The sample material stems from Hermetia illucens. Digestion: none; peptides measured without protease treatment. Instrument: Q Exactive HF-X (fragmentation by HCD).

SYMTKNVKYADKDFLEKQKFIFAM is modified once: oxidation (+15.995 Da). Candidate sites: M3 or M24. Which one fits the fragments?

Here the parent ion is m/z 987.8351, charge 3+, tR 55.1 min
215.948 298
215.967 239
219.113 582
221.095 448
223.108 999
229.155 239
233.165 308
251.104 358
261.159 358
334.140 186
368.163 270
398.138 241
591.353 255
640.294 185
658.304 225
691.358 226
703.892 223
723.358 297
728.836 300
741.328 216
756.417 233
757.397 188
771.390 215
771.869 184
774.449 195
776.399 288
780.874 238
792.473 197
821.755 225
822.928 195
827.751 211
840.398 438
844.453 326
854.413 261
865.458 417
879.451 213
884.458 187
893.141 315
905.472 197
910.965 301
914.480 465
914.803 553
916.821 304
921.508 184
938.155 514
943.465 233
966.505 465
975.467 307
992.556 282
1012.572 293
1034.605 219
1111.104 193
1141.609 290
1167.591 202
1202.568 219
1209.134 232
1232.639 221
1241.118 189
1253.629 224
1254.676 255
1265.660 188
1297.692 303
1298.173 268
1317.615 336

Modified at M3: SYM(+15.99)TKNVKYADKDFLEKQKFIFAM. Evidence: y2 at 221.095, b7 at 840.398 and b11 at 1317.615. Fits M3. Does not fit M24.

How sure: 99%
Marked peaks:
221.095  y2
368.163  y3
756.417  y6
884.458  y7
1012.572  y8
1141.609  y9
1254.676  y10
822.928  y13²⁺
1111.104  y18²⁺
251.104  b2
398.138  b3
741.328  b6
840.398  b7
1202.568  b10
1317.615  b11
723.358  b12²⁺
780.874  b13²⁺
854.413  b14²⁺
910.965  b15²⁺
975.467  b16²⁺
1167.591  b19²⁺
1241.118  b20²⁺
1297.692  b21²⁺
334.140  b3-CH4SO
776.399  b7-CH4SO
771.869  b13-H2O²⁺
223.108  a2
966.505  p-CH4SO³⁺
219.113  internal FA
233.165  internal FL-CO
261.159  internal FL